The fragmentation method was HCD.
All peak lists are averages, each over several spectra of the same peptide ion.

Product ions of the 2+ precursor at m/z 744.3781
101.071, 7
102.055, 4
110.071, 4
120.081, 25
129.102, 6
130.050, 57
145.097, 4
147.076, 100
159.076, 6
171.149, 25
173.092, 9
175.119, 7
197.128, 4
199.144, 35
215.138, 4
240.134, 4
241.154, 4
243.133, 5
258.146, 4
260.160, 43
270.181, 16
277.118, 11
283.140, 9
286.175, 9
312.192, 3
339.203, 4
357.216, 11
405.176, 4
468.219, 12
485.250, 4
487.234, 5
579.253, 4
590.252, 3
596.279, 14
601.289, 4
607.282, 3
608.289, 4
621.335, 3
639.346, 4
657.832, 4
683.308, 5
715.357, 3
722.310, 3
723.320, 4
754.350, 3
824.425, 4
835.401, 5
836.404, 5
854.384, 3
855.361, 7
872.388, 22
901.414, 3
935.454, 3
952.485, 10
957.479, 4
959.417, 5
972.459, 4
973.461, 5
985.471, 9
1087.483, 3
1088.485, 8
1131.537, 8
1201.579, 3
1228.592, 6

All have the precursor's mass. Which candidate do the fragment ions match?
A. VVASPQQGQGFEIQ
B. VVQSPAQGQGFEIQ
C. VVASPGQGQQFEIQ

Choice C, VVASPGQGQQFEIQ. Count the b and y ions that match: 8 for A, 5 for B and 10 for C.

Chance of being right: 99%
What each peak is: imm Q = 101.07, imm E = 102.06, imm F = 120.08, y1-NH3 = 130.05, y1 = 147.08, internal AS = 159.08, a2 = 171.15, b2 = 199.14, internal VAS-H2O = 240.13, y2-NH3 = 243.13, internal VAS = 258.15, y2 = 260.16, b3 = 270.18, internal FE = 277.12, internal PGQ = 283.14, b4-H2O = 339.20, b4 = 357.22, internal QFE = 405.18, internal PGQGQ = 468.22, internal PGQGQQ = 596.28, b7-H2O = 621.34, b7 = 639.35, b9 = 824.43, b10-NH3 = 935.45, b10 = 952.49, y10 = 1131.54, b12 = 1228.59